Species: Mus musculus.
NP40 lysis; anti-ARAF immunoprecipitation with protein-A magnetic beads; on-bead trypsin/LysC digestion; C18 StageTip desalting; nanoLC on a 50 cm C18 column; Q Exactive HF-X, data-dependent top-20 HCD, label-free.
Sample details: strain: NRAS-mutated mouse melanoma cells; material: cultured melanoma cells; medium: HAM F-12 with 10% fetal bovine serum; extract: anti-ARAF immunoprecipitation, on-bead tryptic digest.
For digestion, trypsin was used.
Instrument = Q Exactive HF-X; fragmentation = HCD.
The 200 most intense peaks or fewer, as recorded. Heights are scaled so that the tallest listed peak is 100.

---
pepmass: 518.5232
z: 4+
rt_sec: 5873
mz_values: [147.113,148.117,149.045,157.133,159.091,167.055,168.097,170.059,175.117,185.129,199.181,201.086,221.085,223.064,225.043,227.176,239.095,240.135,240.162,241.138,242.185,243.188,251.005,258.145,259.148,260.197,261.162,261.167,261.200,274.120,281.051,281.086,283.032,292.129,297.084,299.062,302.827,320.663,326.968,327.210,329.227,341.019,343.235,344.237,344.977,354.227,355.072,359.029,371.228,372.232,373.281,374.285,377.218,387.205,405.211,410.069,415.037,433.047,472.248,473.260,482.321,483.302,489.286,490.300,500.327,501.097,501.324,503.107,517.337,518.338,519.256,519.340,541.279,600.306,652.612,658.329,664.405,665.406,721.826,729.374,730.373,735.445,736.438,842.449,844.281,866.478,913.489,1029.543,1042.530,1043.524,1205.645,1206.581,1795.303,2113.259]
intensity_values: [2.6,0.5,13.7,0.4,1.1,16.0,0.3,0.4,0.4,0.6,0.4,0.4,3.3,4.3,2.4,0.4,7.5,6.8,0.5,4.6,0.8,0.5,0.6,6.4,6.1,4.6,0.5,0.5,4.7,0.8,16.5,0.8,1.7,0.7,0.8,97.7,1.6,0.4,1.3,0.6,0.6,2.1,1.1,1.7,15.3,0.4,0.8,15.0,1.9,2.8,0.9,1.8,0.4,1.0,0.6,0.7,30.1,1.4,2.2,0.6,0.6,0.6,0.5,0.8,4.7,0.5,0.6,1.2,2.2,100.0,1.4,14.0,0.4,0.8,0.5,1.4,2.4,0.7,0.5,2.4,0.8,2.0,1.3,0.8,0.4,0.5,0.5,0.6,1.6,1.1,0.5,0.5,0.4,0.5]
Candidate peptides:
1. RTVDWALAEYMAFGSLLK [very likely, 90%]
Chemical formula: C96H147N23O26S | Theoretical neutral mass: 2070.0608 Da | Error: +1.4 ppm | Explained intensity: 6% | Neutral mass: 2070.064 Da
Interpreted peaks:
147.11: y1 +K
260.20: y2 +L
373.28: y3 +L
664.41: y6 +FGS
735.45: y7 +A
866.48: y8 +M
1029.54: y9 +Y
472.25: b4
658.33: b5 +W
729.37: b6 +A
842.45: b7 +L
913.49: b8 +A
1042.53: b9 +E
242.19: y2-H2O
320.66: b5-H2O 2+
329.23: a3
159.09: imm. W
148.12: y1 isotope
665.41: y6 isotope
730.37: b6 isotope